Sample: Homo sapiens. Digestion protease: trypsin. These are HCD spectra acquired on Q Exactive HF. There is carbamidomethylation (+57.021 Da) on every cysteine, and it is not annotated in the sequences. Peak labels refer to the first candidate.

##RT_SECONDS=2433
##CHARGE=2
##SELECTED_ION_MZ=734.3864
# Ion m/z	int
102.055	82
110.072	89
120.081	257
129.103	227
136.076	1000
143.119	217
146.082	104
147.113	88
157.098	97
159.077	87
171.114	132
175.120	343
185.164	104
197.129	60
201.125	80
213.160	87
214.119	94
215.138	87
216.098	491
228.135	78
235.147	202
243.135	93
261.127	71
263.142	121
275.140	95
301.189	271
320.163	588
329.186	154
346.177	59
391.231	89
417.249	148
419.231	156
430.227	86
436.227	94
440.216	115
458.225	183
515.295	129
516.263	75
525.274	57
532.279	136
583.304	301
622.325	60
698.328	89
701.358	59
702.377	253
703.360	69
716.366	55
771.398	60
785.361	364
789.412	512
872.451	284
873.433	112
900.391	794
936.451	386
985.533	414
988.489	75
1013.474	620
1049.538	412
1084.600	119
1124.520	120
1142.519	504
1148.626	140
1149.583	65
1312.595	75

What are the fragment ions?
175.12 y1, 417.25 y3, 532.28 y4, 702.38 y6, 789.41 y7, 936.45 y8, 1049.54 y9, 525.27 y9++, 157.10 b2, 320.16 b3, 419.23 b4, 771.40 y7-H2O, 872.45 y8-CH4SO, 985.53 y9-CH4SO, 516.26 y9-H2O++, 1084.60 y10-CH4SO, 129.10 a2, 102.06 immonium E, 136.08 immonium Y

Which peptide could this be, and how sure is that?
1) GVYVLM(ox)SGLDLER	99%

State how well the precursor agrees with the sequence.
Compared with the calculated m/z (734.3792), the error amounts to +9.8 ppm.

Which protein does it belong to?
Isovaleryl-CoA dehydrogenase, mitochondrial (IVD, P26440), residues 275 to 287.